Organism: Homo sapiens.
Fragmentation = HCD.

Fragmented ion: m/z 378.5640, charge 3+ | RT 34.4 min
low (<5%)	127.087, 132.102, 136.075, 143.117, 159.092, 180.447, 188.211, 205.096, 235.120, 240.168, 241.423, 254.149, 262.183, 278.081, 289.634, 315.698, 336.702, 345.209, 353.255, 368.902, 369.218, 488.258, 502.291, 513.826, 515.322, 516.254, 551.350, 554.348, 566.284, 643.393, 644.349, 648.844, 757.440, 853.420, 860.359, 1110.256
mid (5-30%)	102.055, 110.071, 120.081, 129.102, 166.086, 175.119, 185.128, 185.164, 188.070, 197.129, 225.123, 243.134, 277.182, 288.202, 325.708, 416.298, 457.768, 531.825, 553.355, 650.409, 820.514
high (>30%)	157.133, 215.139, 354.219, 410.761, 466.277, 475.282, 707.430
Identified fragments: y1 +R (175.119), y2 +I (288.202), y3 +K (416.298), y4 +H (553.355), y4 2+ (277.182), y5 +P (650.409), y5 2+ (325.708), y6 +G (707.430), y6 2+ (354.219), y7 +L (820.514), y7 2+ (410.761), y8 2+ +E (475.282), y9 2+ +L (531.825), b2 +AL (185.128), y8-H2O 2+ (466.277), a2 (157.133), int. LE-CO (215.139), int. LE-H2O (225.123), int. PH (235.120), int. LE (243.134), immonium E (102.055), immonium H (110.071)
Assignment: ALELGPHKIR
ID confidence: very strong
Modified residues: none
Calculated mass: 1132.6717 Da
Explained intensity: 82%
Protein match: L-xylulose reductase (DCXR, Q7Z4W1)
Location: 164-173
Taxon: Homo sapiens
Residues the ladder does not order: none